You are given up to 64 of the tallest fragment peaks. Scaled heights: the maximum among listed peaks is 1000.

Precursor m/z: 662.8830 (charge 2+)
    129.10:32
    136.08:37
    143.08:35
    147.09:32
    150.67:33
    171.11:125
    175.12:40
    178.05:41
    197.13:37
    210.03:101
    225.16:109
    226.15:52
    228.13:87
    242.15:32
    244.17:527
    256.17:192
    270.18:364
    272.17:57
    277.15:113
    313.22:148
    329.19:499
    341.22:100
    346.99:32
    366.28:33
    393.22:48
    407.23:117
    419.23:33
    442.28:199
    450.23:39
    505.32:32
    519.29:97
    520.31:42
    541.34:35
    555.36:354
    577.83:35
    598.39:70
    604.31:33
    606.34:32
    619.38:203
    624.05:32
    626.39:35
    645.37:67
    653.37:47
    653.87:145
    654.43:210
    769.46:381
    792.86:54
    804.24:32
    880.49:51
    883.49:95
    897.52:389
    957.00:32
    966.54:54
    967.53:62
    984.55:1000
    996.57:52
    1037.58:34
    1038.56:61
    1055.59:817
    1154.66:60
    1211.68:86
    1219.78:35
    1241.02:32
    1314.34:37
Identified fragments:
y1 +R: 175.12
y2 +P: 272.17
y3 +G: 329.19
y4 +I: 442.28
y5 +L: 555.36
y6 +V: 654.43
y7 +D: 769.46
y8 +Q: 897.52
y9 +S: 984.55
y10 +A: 1055.59
y11 +V: 1154.66
y11(2+): 577.83
y12 +G: 1211.68
y12(2+): 606.34
b2 +LG: 171.11
b3 +V: 270.18
b4 +A: 341.22
b9: 883.49
b10 +I: 996.57
y8-NH3: 880.49
y9-H2O: 966.54
y10-H2O: 1037.58
y10-NH3: 1038.56
y10-H2O(2+): 519.29
a4: 313.22
GVA internal: 228.13
Candidates: {"LGVASQDVLIGPR": 0.99}
Formula: C58H101N17O18
Cleavages seen: 12 of 12
Species: Dehalococcoides mccartyi
Precursor neutral mass: 1323.751 Da
Order not fixed by the main ion series: none

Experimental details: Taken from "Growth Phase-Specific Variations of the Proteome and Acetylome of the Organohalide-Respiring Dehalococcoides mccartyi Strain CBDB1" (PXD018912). Species of origin: Dehalococcoides mccartyi CBDB1. Conditions of this sample: strain: CBDB1; material: cells; medium: carbonate-buffered synthetic medium with acetate, hydrogen and 1,2,3-trichlorobenzene. enzyme=trypsin.